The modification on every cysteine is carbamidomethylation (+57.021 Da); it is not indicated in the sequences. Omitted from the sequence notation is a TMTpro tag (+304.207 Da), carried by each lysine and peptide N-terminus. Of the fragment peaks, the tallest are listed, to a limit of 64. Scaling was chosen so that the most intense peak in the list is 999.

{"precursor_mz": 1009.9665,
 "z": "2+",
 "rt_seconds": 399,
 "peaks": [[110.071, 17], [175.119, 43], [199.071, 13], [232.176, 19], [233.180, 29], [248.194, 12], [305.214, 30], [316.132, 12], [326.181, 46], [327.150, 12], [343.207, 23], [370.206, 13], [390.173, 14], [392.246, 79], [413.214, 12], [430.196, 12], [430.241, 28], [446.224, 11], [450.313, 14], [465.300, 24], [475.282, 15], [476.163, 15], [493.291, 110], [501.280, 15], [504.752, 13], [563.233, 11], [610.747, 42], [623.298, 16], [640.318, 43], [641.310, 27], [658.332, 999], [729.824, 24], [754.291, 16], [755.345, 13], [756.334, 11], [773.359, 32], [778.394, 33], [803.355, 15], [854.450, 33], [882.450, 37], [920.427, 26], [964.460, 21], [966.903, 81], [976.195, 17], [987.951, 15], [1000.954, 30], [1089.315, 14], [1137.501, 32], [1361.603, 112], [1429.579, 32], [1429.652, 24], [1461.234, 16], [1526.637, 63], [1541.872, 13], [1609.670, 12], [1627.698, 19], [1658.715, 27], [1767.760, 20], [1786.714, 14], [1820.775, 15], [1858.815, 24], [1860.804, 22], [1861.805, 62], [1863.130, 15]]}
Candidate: STPYECGFDPMSPAR
Probability: 99%
Matched intensity: 70%
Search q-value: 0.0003
Organism: Homo sapiens
Neutral mass: 2017.918 Da
Residues whose order the peaks leave open: Y4-E5, C6-G7, P10-M11, P13-A14
Annotated peaks:
* 175.119 = y1
* 343.207 = y3
* 430.241 = y4
* 658.332 = y6
* 773.359 = y7
* 920.427 = y8
* 1429.579 = y12
* 1526.637 = y13
* 1627.698 = y14
* 392.246 = b1
* 493.291 = b2
* 882.450 = b5
* 1361.603 = b9
* 326.181 = y3-17
* 413.214 = y4-17
* 640.318 = y6-18
* 641.310 = y6-17
* 755.345 = y7-18
* 756.334 = y7-17
* 1609.670 = y14-18
* 475.282 = b2-18
* 1658.715 = b12-18
* 465.300 = a2
* 1000.954 = p-18^2
* 316.132 = internal PMS
* 305.214 = intact tag

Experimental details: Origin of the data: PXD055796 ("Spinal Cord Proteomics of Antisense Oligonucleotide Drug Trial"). Biological source: Homo sapiens. Experimental condition: run type: fraction series; material: spinal cord tissue; extract: high-pH reversed-phase peptide fraction; fraction: 62. enzyme=trypsin. Instrument: Orbitrap Astral; fragmentation: HCD.